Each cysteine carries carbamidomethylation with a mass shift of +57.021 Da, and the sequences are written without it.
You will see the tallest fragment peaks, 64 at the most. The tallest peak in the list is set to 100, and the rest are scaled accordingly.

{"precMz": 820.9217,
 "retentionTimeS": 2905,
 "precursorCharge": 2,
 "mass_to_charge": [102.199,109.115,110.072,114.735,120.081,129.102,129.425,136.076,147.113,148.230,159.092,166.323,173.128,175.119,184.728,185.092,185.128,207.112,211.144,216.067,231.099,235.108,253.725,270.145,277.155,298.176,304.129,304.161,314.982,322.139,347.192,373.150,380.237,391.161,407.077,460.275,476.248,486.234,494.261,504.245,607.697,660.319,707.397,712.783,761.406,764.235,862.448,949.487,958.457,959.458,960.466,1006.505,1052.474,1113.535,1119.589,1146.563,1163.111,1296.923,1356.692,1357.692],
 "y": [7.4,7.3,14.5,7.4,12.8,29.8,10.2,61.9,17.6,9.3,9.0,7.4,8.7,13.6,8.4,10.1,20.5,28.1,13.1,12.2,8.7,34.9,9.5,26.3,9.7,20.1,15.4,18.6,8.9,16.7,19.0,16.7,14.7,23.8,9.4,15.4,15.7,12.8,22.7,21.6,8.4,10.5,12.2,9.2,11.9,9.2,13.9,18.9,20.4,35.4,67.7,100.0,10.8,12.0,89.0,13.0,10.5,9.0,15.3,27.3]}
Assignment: YASSILGSTATELAEK
Assignment confidence: near certain, 99%
Modified residues: none | Monoisotopic mass: 1639.8305 Da | Precursor mass error: -1.0 ppm | Matched intensity: 47% | Bond coverage: 10 of 15 | Protein: Universal stress protein Rv2624c (Rv2624c, P9WFD5) | Residues: 116-131 | Species: Mycobacterium tuberculosis | Measured neutral mass: 1639.829 Da | Residues the ladder does not order: Y1-A2, S4-I5, A10-E12, A14-E15
Assignments:
ion	m/z
y_1-H2O	129.102
imm. Y	136.076
y_1	147.113
int. LA	185.128
a_2	207.112
int. TE	231.099
b_2	235.108
b_3-H2O	304.129
b_3	322.139
y_3	347.192
b_4-H2O	391.161
y_4	460.275
b_5-H2O	504.245
y_7	761.406
y_8	862.448
y_9	949.487
y_10	1006.505
y_11	1119.589

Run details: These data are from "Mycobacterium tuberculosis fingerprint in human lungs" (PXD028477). Species in the dataset: Homo sapiens and Mycobacterium tuberculosis H37Rv. Recorded for this sample: material: exhaled breath condensate; extract: total protein, trypsin digest. Proteolytic enzyme: trypsin. For these measurements the instrument was Q Exactive HF-X.